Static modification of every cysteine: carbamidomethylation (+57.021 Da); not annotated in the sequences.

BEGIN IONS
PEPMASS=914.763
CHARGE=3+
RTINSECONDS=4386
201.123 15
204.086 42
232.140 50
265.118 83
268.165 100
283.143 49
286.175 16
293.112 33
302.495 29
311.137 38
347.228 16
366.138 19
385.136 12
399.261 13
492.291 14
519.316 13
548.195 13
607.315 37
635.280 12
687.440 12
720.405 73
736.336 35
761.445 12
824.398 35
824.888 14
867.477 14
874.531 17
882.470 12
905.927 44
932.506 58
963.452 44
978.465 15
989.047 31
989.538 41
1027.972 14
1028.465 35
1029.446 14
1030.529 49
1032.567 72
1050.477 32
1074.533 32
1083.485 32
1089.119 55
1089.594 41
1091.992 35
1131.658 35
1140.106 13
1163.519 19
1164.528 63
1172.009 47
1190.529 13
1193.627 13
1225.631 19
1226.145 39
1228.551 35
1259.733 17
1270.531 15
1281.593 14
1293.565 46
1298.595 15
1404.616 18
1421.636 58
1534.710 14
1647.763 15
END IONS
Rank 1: VSVLCQEN[Deamidated]YLIQEGEEITCKDGR with an M+1 precursor
Posterior probability: 90%
Other contenders: -
Modified residues: deamidation on N8
Formula: C114H185N31O43S2
Matched intensity: 39%
Bond coverage: 15 of 22
Protein match: Complement factor H (CFH, P08603)
Precursor neutral mass: 2741.267 Da (M+1 peak)
Assigned peaks:
  232.140 y_2 +GR
  635.280 y_5 +CKD
  736.336 y_6 +T
  978.465 y_8 +EI
  1164.528 y_10 +GE
  1293.565 y_11 +E
  1421.636 y_12 +Q
  1534.710 y_13 +I
  824.398 y_14++ +L
  905.927 y_15++ +Y
  963.452 y_16++ +N[Deamidated]
  1027.972 y_17++ +E
  1091.992 y_18++ +Q
  1172.009 y_19++ +C
  1228.551 y_20++ +L
  286.175 b_3 +VSV
  399.261 b_4 +L
  1404.616 y_12-NH3
  1083.485 y_18-NH3++
  268.165 b_3-H2O
  1190.529 b_10-NH3
  1028.465 y_17++ 13C

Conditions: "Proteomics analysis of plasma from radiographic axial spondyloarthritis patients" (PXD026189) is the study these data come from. Material from Homo sapiens was analysed. Recorded for this sample: material: depleted plasma; treatment: adalimumab; clinical group: axial spondyloarthritis, responder. Enzymatic digestion was performed using trypsin. The instrument in this experiment was Q Exactive HF.